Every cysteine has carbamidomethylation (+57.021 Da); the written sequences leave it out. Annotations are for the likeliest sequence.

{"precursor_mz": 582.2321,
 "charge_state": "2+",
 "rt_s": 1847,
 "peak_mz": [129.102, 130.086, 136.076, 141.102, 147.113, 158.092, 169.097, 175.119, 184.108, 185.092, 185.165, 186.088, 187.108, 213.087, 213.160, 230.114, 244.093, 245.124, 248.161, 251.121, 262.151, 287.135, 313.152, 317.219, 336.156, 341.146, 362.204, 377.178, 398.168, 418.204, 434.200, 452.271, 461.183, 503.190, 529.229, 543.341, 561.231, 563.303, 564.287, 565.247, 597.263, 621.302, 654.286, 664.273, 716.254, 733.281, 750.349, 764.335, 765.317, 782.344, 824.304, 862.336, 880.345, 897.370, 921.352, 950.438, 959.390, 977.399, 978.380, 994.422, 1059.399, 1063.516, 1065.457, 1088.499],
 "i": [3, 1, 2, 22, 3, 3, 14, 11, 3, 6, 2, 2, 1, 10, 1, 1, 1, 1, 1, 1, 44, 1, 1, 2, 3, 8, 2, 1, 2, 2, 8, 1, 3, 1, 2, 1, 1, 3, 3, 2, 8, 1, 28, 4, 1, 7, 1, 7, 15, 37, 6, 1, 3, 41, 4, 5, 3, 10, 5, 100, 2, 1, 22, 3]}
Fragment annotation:
175.119	y1 +R
418.204	y3 +QD
664.273	y5 +MD
824.304	y6 +C
921.352	y7 +P
461.183	y7^2
978.380	y8 +G
186.088	b2 +NA
158.092	a2
Sequences that fit:
1) NAGPCMDQDR, 90%
Modifications: only the fixed ones
Explained intensity: 8%
Backbone bonds with an ion: 6 of 9
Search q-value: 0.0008
Observed mass: 1162.450 Da

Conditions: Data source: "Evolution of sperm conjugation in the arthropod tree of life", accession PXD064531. Recorded for this sample: organism: Cuerna striata; material: spermatostyles (pooled from several males); extract: SDS-PAGE gel slice, in-gel tryptic digest; fraction: gel slice 2. The digest was prepared with trypsin. The peptides were measured on Orbitrap Fusion Lumos.